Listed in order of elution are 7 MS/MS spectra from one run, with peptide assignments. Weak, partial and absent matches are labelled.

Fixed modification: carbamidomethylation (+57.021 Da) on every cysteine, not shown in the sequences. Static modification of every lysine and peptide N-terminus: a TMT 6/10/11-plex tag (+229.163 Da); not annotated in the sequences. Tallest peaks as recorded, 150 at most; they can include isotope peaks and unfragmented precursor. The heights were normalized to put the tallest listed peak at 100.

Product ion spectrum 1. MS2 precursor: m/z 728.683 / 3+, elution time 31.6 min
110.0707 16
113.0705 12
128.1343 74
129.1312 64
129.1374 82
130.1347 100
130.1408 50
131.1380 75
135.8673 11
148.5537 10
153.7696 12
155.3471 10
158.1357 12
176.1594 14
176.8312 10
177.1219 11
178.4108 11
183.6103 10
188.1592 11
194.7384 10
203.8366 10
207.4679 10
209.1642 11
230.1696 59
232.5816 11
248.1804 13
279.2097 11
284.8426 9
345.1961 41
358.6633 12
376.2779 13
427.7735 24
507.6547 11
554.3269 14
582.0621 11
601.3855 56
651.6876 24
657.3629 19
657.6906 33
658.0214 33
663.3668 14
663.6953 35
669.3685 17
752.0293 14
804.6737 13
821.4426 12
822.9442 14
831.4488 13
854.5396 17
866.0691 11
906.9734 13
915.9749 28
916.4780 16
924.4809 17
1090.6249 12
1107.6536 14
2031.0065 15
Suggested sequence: DHS(+79.97)SSRPSS(+79.97)PRPQK
Assignment confidence: 0.35
Alternative assignments: DHSSS(+79.97)RPSS(+79.97)PRPQK 0.25; DHSS(+79.97)SRPSS(+79.97)PRPQK 0.25
The doubt is over which residue is modified.
Species: Homo sapiens
What each peak is for the leading candidate:
mz,ion
130.1347,reporter
129.1374,reporter
131.1380,reporter
128.1343,reporter
129.1312,reporter
230.1696,cleaved tag
601.3855,y3+
130.1408,reporter
345.1961,b1+
427.7735,y5++
854.5396,y5+
110.0707,Imm-H
554.3269,y8-H3PO4++
1107.6536,y8-H3PO4+
376.2779,y1+

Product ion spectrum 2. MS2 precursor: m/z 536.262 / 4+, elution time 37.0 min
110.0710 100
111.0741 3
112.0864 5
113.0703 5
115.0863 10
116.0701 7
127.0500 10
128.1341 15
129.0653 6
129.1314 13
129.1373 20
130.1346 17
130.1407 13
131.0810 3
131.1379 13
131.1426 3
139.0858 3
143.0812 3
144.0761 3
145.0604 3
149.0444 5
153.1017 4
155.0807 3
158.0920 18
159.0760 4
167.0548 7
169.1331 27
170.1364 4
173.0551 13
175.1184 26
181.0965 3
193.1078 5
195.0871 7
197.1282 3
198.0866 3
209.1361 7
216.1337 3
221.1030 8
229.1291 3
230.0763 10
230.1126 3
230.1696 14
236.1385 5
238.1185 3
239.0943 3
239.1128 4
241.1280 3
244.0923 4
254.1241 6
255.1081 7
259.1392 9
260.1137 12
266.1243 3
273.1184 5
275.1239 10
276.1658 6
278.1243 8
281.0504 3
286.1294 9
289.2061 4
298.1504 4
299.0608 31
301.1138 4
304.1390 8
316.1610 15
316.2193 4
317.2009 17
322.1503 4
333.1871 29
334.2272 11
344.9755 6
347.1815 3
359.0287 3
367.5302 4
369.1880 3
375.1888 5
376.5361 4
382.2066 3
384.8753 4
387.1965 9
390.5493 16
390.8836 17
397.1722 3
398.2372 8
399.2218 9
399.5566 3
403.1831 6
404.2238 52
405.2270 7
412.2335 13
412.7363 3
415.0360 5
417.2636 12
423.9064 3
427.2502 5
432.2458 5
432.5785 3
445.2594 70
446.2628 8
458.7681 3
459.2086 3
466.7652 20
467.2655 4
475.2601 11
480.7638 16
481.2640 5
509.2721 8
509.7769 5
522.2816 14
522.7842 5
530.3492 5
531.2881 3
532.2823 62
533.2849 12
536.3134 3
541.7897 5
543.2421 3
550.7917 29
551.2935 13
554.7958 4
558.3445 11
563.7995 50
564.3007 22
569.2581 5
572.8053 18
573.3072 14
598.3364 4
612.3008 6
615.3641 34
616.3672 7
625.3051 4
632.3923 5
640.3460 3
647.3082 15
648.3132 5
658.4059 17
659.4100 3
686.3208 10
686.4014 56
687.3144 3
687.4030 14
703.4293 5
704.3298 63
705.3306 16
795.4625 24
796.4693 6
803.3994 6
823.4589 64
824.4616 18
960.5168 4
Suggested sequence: SQLGAHHTT(+79.97)PVGDGAAGTR
Assignment confidence: 0.65
Alternative assignments: SQLGAHHT(+79.97)TPVGDGAAGTR 0.30
The doubt is over which residue is modified.
Species: Homo sapiens
What each peak is for the leading candidate:
mz,ion
110.0710,Imm-H
445.2594,b2+
823.4589,b6+
704.3298,y8+
532.2823,y6+
686.4014,b5+
404.2238,y4+
615.3641,b4+
333.1871,y3+
169.1331,internal PV-CO
175.1184,y1+
795.4625,a6+
129.1373,reporter
824.4616,b6+ 13C
572.8053,b9-H3PO4++
158.0920,y1-NH3+
130.1346,reporter
317.2009,b1+
658.4059,a5+
480.7638,b7++
705.3306,y8+ 13C
316.1610,y3-NH3+
647.3082,y7+
128.1341,reporter
687.4030,b5+ 13C
522.2816,b8-H2O++
573.3072,b9-H3PO4++ 13C
230.1696,cleaved tag
412.2335,b6++
173.0551,internal GD
131.1379,reporter
130.1407,reporter
129.1314,reporter
533.2849,y6+ 13C
417.2636,a2+
558.3445,b3+
475.2601,y5+
686.3208,y8-H2O+
115.0863,internal AA-CO
230.0763,internal GDG
275.1239,internal HH
387.1965,y4-NH3+
259.1392,y2-NH3+
221.1030,internal HT-H2O
446.2628,b2+ 13C
616.3672,b4+ 13C
405.2270,y4+ 13C
803.3994,y9+
129.0653,internal GA
796.4693,a6+ 13C
403.1831,internal GAHH
276.1658,y2+
427.2502,b2-H2O+
481.2640,b7++ 13C
522.7842,b8-H2O++ 13C
530.3492,a3+
112.0864,Imm-R-NH3
648.3132,y7+ 13C
289.2061,a1+
960.5168,b7+
301.1138,internal GDGA
170.1364,internal PV-CO 13C
239.1128,internal HT
159.0760,internal GT
244.0923,internal DGA
598.3364,b4-NH3+
531.2881,b8++
145.0604,internal GD-CO
412.7363,b6++ 13C
197.1282,internal PV
230.1126,internal AGT
229.1291,y5-H2O++
131.0810,internal GT-CO
143.0812,internal AA
266.1243,internal GAH
659.4100,a5+ 13C
111.0741,Imm-H 13C
131.1426,reporter

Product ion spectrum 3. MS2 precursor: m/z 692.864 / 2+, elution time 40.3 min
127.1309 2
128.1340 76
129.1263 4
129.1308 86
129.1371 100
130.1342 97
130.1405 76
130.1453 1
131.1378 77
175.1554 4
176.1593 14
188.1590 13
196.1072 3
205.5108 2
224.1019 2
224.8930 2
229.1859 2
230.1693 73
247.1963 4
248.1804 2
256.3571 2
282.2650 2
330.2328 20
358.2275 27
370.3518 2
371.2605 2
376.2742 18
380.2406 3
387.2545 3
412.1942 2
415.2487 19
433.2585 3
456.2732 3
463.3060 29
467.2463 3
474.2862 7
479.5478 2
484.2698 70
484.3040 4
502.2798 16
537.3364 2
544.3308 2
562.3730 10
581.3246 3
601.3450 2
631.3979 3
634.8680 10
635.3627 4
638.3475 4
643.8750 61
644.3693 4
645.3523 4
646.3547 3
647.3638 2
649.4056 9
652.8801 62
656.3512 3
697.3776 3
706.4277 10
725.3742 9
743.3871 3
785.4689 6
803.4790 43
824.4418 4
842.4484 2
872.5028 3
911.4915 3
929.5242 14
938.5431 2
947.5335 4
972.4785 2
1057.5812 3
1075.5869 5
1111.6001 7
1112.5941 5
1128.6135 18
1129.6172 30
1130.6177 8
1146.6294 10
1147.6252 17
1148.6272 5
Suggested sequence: QGS(+79.97)PGSVSK
Assignment confidence: 0.99
Calculated monoisotopic mass: 1383.7165 Da
Species: Homo sapiens
Order taken from the database: none
What each peak is:
mz,ion
129.1371,reporter
130.1342,reporter
129.1308,reporter
131.1378,reporter
130.1405,reporter
128.1340,reporter
230.1693,cleaved tag
484.2698,b3-H3PO4+
643.8750,p-H3PO4++
803.4790,y6+
463.3060,y2+
358.2275,b1+
330.2328,a1+
415.2487,b2+
376.2742,y1+
929.5242,y8-H3PO4+
706.4277,y5+
562.3730,y3+
649.4056,y4+
725.3742,b6-H3PO4+
785.4689,y6-H2O+
824.4418,b7-H3PO4+
638.3475,b5-H3PO4+
129.1263,reporter
872.5028,y7-H3PO4+
387.2545,a2+
631.3979,y4-H2O+
581.3246,b4-H3PO4+
127.1309,reporter
130.1453,reporter

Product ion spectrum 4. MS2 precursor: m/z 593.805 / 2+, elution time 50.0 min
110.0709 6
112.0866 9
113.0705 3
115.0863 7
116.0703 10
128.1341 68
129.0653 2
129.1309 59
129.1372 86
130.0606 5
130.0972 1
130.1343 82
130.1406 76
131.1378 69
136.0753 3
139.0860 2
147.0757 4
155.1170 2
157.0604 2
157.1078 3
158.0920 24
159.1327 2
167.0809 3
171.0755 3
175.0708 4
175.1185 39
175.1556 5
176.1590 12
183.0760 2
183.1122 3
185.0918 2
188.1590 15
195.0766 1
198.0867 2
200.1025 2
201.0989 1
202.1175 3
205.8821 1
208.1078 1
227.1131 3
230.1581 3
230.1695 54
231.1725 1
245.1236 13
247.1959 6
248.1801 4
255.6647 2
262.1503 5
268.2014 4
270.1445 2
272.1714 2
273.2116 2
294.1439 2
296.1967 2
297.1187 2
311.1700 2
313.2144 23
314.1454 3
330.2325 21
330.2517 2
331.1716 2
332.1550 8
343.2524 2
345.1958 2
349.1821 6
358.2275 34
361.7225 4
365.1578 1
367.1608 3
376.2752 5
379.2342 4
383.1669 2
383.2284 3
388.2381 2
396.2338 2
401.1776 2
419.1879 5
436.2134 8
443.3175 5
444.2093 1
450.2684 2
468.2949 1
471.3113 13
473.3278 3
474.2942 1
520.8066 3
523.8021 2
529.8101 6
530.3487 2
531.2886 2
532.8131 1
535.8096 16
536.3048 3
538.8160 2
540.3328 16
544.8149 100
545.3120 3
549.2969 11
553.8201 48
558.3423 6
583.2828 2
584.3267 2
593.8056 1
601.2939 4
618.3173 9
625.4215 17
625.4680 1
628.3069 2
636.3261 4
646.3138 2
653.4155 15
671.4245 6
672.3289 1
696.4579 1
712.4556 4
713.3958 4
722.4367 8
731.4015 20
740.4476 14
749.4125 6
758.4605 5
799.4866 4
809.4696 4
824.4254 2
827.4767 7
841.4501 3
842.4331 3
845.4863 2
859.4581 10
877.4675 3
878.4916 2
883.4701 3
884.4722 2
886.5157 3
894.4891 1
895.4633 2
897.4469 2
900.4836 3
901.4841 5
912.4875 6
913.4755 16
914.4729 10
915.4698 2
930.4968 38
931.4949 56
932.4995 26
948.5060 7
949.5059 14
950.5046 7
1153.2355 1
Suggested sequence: QLS(+79.97)LSSSR
Assignment confidence: 0.98
Calculated monoisotopic mass: 1185.5958 Da
Species: Homo sapiens
Order taken from the database: none
What each peak is:
mz,ion
544.8149,p-H3PO4++
129.1372,reporter
130.1343,reporter
130.1406,reporter
131.1378,reporter
128.1341,reporter
129.1309,reporter
230.1695,cleaved tag
175.1185,y1+
358.2275,b1+
158.0920,y1-NH3+
330.2325,a1+
731.4015,y7-H3PO4+
540.3328,b3-H3PO4+
653.4155,b4-H3PO4+
740.4476,b5-H3PO4+
471.3113,b2+
245.1236,y2-NH3+
549.2969,y5+
112.0866,Imm-R-NH3
618.3173,y6-H3PO4+
332.1550,y3-NH3+
436.2134,y4+
827.4767,b6-H3PO4+
349.1821,y3+
262.1503,y2+
419.1879,y4-NH3+
443.3175,a2+
545.3120,p-H3PO4++ 13C
157.1078,y1-H2O+
531.2886,y5-H2O+
331.1716,y3-H2O+
593.8056,p++
231.1725,cleaved tag 13C

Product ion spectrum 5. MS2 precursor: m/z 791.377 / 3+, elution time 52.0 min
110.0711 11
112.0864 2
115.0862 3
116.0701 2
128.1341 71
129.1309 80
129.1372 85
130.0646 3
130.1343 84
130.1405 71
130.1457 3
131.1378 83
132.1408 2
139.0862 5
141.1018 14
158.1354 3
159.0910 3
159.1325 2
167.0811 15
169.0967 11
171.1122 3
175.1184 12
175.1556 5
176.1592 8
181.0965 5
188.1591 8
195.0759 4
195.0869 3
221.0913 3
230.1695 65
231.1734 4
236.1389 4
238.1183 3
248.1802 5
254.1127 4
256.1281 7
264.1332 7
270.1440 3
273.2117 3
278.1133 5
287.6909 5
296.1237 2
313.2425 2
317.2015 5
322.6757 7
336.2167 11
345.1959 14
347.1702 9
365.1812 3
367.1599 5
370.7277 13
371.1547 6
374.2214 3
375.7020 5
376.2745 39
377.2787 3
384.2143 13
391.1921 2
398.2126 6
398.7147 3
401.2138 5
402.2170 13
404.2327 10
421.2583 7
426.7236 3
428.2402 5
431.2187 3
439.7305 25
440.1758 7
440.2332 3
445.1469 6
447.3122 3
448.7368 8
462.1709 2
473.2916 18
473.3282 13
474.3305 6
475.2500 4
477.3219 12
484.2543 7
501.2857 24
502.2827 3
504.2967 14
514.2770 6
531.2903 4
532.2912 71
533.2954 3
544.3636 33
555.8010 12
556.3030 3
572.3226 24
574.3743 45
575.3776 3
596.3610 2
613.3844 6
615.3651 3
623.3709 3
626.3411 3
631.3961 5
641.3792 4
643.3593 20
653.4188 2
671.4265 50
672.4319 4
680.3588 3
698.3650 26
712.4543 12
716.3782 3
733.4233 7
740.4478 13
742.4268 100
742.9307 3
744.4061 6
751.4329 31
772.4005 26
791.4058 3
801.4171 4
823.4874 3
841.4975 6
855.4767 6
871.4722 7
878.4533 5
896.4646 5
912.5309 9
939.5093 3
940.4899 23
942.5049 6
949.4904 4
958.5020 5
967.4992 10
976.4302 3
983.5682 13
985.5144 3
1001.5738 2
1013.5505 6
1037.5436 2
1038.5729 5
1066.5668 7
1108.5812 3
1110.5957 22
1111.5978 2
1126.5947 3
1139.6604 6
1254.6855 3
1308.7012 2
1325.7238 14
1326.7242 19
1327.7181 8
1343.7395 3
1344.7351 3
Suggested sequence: SSQPS(+79.97)PTAVPASDS(+79.97)PPTK
Assignment confidence: 0.99
Calculated monoisotopic mass: 2371.1115 Da
Species: Homo sapiens
Order taken from the database: P4-S14
What each peak is:
mz,ion
129.1372,reporter
130.1343,reporter
131.1378,reporter
129.1309,reporter
128.1341,reporter
130.1405,reporter
532.2912,b3+
230.1695,cleaved tag
671.4265,y4+
574.3743,y3+
376.2745,y1+
698.3650,b5-H3PO4+
1110.5957,y9-H3PO4+
504.2967,a3+
370.7277,y5-H3PO4++
740.4478,y5-H3PO4+
477.3219,y2+
555.8010,y9-H3PO4++
336.2167,y4++
967.4992,b8-H3PO4+
404.2327,b2+
1066.5668,b9-H3PO4+
256.1281,internal PAS
855.4767,y6-H3PO4+
514.2770,b3-H2O+
942.5049,y7-H3PO4+
1013.5505,y8-H3PO4+
371.1547,internal PASD
428.2402,y6-H3PO4++
317.2015,b1+
896.4646,b7-H3PO4+
287.6909,y3++
672.4319,y4+ 13C
231.1734,cleaved tag 13C
533.2954,b3+ 13C
976.4302,b7-H2O+
575.3776,y3+ 13C
238.1183,internal PAS-H2O
270.1440,internal PTA
130.1457,reporter
377.2787,y1+ 13C
556.3030,y9-H3PO4++ 13C
1111.5978,y9-H3PO4+ 13C
653.4188,y4-H2O+
132.1408,reporter 13C

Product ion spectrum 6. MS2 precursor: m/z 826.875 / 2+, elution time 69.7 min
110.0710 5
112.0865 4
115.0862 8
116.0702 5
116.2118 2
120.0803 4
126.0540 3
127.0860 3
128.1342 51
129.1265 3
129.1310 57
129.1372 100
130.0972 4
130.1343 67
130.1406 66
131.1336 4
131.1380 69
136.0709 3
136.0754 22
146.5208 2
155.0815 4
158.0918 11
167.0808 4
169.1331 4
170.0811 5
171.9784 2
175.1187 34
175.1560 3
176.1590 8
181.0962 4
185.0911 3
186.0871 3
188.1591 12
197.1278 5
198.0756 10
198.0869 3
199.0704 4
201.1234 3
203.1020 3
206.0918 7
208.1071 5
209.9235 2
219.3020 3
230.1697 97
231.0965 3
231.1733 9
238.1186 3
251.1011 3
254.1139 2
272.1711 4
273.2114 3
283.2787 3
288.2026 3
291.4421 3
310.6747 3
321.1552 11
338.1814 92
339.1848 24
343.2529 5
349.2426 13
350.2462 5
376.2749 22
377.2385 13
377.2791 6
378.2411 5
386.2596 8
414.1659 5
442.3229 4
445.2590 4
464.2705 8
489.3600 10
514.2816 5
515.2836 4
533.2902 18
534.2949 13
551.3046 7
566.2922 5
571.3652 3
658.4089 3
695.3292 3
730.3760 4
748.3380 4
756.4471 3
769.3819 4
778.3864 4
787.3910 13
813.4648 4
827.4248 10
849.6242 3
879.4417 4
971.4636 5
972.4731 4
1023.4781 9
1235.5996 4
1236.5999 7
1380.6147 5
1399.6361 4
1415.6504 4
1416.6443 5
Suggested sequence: FSSPT(+79.97)EELDYR
Assignment confidence: 0.65
Alternative assignments: FSS(+79.97)PTEELDYR 0.35
The doubt is over which residue is modified.
Species: Homo sapiens
What each peak is for the leading candidate:
mz,ion
129.1372,reporter
230.1697,cleaved tag
338.1814,y2+
131.1380,reporter
130.1343,reporter
130.1406,reporter
129.1310,reporter
128.1342,reporter
175.1187,y1+
339.1848,y2+ 13C
136.0754,Imm-Y
533.2902,b3-H2O+
534.2949,b3-H2O+ 13C
377.2385,b1+
349.2426,a1+
158.0918,y1-NH3+
321.1552,y2-NH3+
231.1733,cleaved tag 13C
464.2705,b2+
551.3046,b3+
378.2411,b1+ 13C
566.2922,y4+
350.2462,a1+ 13C
120.0803,Imm-F
131.1336,reporter
112.0865,Imm-R-NH3
695.3292,y5+
129.1265,reporter

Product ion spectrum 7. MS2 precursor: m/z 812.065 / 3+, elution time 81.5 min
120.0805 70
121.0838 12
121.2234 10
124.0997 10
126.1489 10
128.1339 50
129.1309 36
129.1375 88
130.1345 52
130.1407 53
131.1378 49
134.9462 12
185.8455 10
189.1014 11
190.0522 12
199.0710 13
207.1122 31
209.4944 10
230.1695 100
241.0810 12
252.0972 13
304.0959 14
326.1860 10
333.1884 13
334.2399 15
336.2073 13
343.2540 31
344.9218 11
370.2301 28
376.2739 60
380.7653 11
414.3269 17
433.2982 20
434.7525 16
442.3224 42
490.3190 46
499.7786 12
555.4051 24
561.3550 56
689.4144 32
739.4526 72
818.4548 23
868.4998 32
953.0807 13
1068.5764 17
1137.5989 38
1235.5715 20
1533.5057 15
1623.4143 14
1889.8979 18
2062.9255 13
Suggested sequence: LVLS(+79.97)DEEASFESEQANK
Assignment confidence: 0.99
Calculated monoisotopic mass: 2433.1718 Da
Species: Homo sapiens
Order taken from the database: S4-S12
What each peak is:
mz,ion
230.1695,cleaved tag
129.1375,reporter
739.4526,b5-H3PO4+
120.0805,Imm-F
376.2739,y1+
561.3550,y3+
130.1407,reporter
130.1345,reporter
128.1339,reporter
131.1378,reporter
490.3190,y2+
442.3224,b2+
129.1309,reporter
868.4998,b6-H3PO4+
689.4144,y4+
343.2540,b1+
555.4051,b3+
818.4548,y5+
1235.5715,b9-H2O+
1068.5764,b8-H3PO4+
414.3269,a2+
121.0838,Imm-F 13C

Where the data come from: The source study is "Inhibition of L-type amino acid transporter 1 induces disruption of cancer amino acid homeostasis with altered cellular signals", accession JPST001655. Sample organism: Homo sapiens. Sample conditions: material: biliary tract cancer cells; strain: KKU-055; time: 30 min; extract: Fe(III)-IMAC phosphopeptide enrichment. Enzymatic digestion was performed using trypsin. Spectra from Q Exactive.